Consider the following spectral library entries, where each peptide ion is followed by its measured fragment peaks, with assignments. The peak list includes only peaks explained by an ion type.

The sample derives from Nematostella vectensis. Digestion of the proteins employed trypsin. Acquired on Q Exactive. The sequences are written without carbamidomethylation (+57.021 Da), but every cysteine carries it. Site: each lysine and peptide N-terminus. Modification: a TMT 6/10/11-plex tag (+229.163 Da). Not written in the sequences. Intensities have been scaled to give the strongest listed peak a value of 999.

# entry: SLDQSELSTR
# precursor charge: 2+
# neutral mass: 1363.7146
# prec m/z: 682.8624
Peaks
mass=102.055, height=165 E immonium
mass=112.087, height=156 R-NH3 immonium
mass=158.092, height=228 y1-NH3
mass=175.118, height=999 y1
mass=230.169, height=820 whole tag
mass=259.139, height=189 y2-NH3
mass=276.165, height=109 y2
mass=289.205, height=135 a1
mass=317.200, height=347 b1
mass=346.170, height=123 y3-NH3
mass=402.290, height=80 a2
mass=430.284, height=146 b2
mass=476.280, height=437 y4
mass=692.354, height=93 y6
mass=742.389, height=90 b5-H2O
mass=760.399, height=265 b5
mass=802.403, height=100 y7-H2O
mass=803.382, height=87 y7-NH3
mass=820.412, height=827 y7
mass=861.445, height=153 a6
mass=889.441, height=753 b6
mass=935.439, height=227 y8
mass=1002.525, height=230 b7
mass=1048.519, height=232 y9
mass=1071.546, height=114 b8-H2O
mass=1089.557, height=144 b8
Posterior probability: 0.99